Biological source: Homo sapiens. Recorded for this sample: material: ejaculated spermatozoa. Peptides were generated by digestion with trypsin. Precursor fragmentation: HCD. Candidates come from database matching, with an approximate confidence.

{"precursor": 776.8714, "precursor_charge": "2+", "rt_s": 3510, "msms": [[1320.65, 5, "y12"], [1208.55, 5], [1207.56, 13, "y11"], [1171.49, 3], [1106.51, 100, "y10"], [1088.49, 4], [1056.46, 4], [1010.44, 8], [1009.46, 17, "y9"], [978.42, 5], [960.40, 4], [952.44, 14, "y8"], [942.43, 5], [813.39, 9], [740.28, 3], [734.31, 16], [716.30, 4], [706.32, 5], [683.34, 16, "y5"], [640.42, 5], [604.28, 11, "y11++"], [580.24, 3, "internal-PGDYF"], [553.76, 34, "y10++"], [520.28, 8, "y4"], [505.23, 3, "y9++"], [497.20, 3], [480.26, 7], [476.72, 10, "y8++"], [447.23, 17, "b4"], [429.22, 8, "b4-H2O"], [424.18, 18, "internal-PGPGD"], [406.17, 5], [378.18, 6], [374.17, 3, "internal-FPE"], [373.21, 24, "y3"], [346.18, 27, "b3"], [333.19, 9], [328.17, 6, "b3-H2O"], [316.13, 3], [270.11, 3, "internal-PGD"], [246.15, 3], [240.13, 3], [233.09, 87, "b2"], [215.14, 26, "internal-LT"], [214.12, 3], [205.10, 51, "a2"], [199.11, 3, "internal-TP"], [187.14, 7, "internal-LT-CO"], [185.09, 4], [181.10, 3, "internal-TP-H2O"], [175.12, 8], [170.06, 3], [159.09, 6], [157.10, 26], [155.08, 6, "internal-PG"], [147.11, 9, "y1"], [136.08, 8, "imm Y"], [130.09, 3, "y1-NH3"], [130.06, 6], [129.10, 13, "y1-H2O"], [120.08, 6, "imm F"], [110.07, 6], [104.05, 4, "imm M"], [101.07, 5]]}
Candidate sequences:
1) TMLTPGPGDYFPEK | 99%
Modifications: none; Formula: C71H105N15O22S; Precursor mass error: +0.2 ppm; Matched intensity: 75%; Taxon: Homo sapiens; Observed mass: 1551.728 Da